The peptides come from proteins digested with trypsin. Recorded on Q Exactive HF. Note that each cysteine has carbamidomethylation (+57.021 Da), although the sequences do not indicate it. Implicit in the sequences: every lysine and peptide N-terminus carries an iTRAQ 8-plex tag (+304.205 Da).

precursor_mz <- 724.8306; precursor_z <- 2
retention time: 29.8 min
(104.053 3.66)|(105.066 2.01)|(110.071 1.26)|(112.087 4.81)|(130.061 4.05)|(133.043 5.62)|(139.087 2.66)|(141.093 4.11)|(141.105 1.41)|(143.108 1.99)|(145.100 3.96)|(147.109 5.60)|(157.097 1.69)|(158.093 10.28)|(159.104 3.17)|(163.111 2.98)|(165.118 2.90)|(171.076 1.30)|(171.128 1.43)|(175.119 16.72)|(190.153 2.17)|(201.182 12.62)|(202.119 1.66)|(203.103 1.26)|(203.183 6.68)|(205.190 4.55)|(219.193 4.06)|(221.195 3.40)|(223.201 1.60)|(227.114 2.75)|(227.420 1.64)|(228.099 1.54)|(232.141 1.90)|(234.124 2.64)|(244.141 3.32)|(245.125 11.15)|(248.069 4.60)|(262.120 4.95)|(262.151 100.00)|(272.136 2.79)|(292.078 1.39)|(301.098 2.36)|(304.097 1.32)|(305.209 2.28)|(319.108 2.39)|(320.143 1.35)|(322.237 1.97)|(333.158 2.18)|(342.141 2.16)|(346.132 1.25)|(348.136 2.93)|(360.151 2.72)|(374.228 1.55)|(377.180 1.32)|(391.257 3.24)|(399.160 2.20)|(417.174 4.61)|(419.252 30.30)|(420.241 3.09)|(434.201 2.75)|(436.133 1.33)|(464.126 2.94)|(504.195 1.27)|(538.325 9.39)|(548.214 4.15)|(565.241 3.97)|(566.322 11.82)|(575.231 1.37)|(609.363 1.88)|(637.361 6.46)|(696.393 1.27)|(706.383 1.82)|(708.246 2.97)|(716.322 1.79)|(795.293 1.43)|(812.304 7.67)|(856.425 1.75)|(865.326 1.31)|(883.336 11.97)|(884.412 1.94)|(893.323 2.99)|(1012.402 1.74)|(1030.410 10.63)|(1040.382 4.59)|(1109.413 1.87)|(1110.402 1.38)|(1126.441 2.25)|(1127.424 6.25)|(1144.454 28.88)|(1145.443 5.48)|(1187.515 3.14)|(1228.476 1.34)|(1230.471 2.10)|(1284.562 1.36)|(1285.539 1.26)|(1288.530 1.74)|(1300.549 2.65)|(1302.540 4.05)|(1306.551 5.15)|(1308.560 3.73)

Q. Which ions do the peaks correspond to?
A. 175.119 [y1], 262.151 [y2], 377.180 [y3], 434.201 [y4], 565.241 [y5], 812.304 [y7], 883.336 [y8], 1030.410 [y9], 419.252 [b1], 566.322 [b2], 637.361 [b3], 1187.515 [b8], 158.093 [y1-NH3], 244.141 [y2-H2O], 245.125 [y2-NH3], 360.151 [y3-NH3], 417.174 [y4-NH3], 548.214 [y5-NH3], 708.246 [y6-NH3], 865.326 [y8-H2O], 1012.402 [y9-H2O], 706.383 [b4-H2O], 391.257 [a1], 538.325 [a2], 609.363 [a3], 716.322 [parent-NH3^2], 248.069 [internal SC], 292.078 [internal CM], 301.098 [internal ASC-H2O], 304.097 [internal MGD], 319.108 [internal ASC], 436.133 [internal SCMG], 464.126 [internal CMGD], 104.053 [imm(M)], 112.087 [imm(R-NH3)], 133.043 [imm(C(cam))]

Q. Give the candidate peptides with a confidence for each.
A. {"NFASCMGDSR": "99%"}

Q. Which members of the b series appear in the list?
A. b1, b2, b3 and b8.